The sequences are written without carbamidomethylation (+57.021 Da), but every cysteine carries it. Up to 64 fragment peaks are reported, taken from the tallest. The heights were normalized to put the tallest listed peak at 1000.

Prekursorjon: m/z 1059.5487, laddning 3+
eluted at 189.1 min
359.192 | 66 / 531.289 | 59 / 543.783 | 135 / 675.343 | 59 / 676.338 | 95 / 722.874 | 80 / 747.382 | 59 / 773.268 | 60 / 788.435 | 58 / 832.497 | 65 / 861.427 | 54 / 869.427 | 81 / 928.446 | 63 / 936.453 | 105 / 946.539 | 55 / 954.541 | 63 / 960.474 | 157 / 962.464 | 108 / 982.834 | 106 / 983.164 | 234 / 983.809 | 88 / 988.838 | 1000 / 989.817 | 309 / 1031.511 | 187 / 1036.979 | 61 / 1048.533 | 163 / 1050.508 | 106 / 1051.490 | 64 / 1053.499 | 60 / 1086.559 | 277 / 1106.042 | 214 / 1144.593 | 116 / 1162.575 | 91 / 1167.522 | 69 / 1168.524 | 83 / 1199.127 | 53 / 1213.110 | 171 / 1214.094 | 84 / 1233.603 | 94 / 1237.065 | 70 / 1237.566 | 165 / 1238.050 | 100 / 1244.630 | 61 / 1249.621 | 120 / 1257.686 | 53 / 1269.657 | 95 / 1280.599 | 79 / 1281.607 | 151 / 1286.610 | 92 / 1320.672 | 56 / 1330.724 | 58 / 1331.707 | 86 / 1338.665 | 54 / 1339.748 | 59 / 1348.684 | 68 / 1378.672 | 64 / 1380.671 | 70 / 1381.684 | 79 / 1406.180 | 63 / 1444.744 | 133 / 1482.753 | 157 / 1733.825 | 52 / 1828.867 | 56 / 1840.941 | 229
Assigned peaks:
- 988.838: y28+++
- 1840.941: b18
- 1106.042: y20++
- 1213.110: y22++
- 1048.533: y19++
- 1482.753: y28++
- 1269.657: y23++
- 1162.575: y21++
- 1348.684: y25++
- 832.497: y8
- 946.539: y9
- 1338.665: b25++
What it could be:
#1 LVPGNGTITIN[Deamidated]GRPGDNYLNYNPAYIAAVK	0.90
Modified residues: deamidation on N11 | Calculated monoisotopic mass: 3175.6302 Da | Explained intensity: 32% | Bond coverage: 11 of 29 | Order taken from the database: L1-V2, P3-N5, G6-T7, G12-Y18, L19-Y21, P23-Y25, I26-K30

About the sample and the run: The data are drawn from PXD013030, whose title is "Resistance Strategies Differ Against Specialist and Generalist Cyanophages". Experimental condition: organism: Synechococcus; treatment: uninfected. Proteins were proteolysed with trypsin. Acquired on Q Exactive with HCD.